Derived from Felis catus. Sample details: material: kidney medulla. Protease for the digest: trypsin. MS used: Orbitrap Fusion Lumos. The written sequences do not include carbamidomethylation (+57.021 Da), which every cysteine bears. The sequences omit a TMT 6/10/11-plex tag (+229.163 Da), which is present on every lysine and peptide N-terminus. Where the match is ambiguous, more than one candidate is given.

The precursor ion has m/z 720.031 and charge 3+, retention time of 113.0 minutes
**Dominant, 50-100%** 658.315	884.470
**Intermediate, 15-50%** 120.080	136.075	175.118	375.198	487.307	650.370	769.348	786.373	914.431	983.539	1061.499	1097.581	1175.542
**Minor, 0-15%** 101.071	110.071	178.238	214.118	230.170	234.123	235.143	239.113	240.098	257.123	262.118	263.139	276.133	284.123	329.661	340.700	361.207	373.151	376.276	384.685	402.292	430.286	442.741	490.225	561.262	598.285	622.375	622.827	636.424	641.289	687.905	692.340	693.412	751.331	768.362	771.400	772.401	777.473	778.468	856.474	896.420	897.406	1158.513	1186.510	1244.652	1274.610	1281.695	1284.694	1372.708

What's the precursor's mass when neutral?
With 1.00728 as the proton mass, (m/z − 1.00728) × 3 = 2157.071 Da.

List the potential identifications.
SLGYAYVNFQQPADAER, very strong, 99%

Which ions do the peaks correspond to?
884.470 = b6 | 658.315 = y6 | 136.075 = imm(Y) | 650.370 = b4 | 375.198 = y3 | 1097.581 = b8 | 983.539 = b7 | 786.373 = y7 | 120.080 = imm(F) | 914.431 = y8 | 1175.542 = y10 | 769.348 = y7-17 | 1061.499 = y9 | 487.307 = b3 | 175.118 = y1 | 856.474 = a6 | 897.406 = y8-17 | 622.375 = a4 | 230.170 = tag ion | 329.661 = y6^2 | 234.123 = NF-28 internal | 561.262 = y5 | 490.225 = y4 | 284.123 = PAD internal | 1158.513 = y10-17 | 276.133 = FQ internal | 768.362 = y7-18 | 1244.652 = b9 | 430.286 = b2 | 641.289 = y6-17 | 214.118 = VN internal | 262.118 = NF internal | 384.685 = y7-18^2 | 101.071 = imm(Q) | 896.420 = y8-18 | 1372.708 = b10 | 235.143 = YV-28 internal | 263.139 = YV internal | 257.123 = QQ internal | 402.292 = a2 | 1274.610 = y11

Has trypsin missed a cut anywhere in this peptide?
There are none.

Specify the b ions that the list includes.
b2, b3, b4, b6, b7, b8, b9 and b10.

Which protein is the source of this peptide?
Polyadenylate-binding protein (PABPC1, A0ABI7ZEA1), residues 51 to 67; the same sequence is also encoded elsewhere (other genes: 1).

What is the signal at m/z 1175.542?
m/z 1175.542 is due to y10, that is, the last 10 residues (NFQQPADAER), charge 1+.